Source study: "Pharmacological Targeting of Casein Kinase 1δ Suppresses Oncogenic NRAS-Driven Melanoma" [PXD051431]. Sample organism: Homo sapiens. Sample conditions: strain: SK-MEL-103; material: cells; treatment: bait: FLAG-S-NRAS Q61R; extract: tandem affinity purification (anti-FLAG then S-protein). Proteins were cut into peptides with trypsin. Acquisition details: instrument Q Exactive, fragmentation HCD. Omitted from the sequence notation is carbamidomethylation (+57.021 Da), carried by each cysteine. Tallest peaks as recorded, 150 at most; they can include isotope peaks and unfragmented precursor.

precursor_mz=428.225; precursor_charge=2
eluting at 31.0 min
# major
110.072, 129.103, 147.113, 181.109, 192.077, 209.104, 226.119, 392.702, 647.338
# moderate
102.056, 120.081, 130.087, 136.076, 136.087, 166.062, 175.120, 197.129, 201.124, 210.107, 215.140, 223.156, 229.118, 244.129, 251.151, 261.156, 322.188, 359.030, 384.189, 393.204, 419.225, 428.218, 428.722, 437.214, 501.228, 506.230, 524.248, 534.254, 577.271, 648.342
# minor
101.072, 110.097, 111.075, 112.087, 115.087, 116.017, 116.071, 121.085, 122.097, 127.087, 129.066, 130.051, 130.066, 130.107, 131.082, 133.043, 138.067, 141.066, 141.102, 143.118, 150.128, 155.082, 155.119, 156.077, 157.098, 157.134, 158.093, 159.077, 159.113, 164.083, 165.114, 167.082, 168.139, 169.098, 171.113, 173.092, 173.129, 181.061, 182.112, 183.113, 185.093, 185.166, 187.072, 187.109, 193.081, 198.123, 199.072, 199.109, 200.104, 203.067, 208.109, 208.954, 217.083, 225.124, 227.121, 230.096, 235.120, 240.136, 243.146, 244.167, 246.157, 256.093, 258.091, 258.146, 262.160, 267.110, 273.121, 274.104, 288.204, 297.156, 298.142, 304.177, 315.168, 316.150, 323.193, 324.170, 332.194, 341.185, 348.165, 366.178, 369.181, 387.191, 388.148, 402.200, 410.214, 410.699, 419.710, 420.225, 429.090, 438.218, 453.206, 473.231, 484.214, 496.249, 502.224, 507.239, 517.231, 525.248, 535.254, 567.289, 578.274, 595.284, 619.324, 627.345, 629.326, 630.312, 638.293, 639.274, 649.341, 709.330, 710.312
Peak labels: {"110.072": "imm(H)", "111.075": "imm(H) isotope", "129.103": "y1-H2O", "130.087": "y1-NH3", "131.082": "SA-CO internal", "141.066": "SA-H2O internal", "147.113": "y1", "159.077": "SA internal", "181.109": "a2", "182.112": "a2 isotope", "201.124": "ID-CO internal", "203.067": "DS internal", "209.104": "b2", "210.107": "b2 isotope", "223.156": "HI-CO internal", "229.118": "ID internal", "243.146": "y2-H2O", "244.129": "y2-NH3", "251.151": "HI internal", "256.093": "DSA-H2O internal", "261.156": "y2", "262.160": "y2 isotope", "273.121": "SAN internal", "274.104": "DSA internal", "298.142": "IDS-H2O internal", "304.177": "b3-H2O", "315.168": "y3-NH3", "316.150": "IDS internal", "322.188": "b3", "323.193": "b3 isotope", "324.170": "y6++", "332.194": "y3", "366.178": "HID internal", "384.189": "y7-NH3++", "387.191": "IDSA internal", "388.148": "DSAN internal", "392.702": "y7++", "393.204": "y7++ isotope", "402.200": "y4-NH3", "419.225": "y4", "419.710": "parent-NH3++", "420.225": "y4 isotope", "428.218": "parent++", "428.722": "parent++ isotope", "437.214": "b4", "438.218": "b4 isotope", "517.231": "y5-NH3", "524.248": "b5", "525.248": "b5 isotope", "534.254": "y5", "535.254": "y5 isotope", "567.289": "a6", "577.271": "b6-H2O", "578.274": "b6-H2O isotope", "595.284": "b6", "629.326": "y6-H2O", "630.312": "y6-NH3", "647.338": "y6", "648.342": "y6 isotope", "649.341": "y6 2nd isotope", "709.330": "b7"}
Candidate peptides:
#1 AHIDSANK (99%)
PTMs: none; Chemical formula: C35H58N12O13; Calculated mass: 854.4246 Da; Explained intensity: 64%; Bond coverage: 7 of 7; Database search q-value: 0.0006; Protein's organism: Homo sapiens; Peptide ends: one end was not made by the enzyme; Residues the ladder does not order: none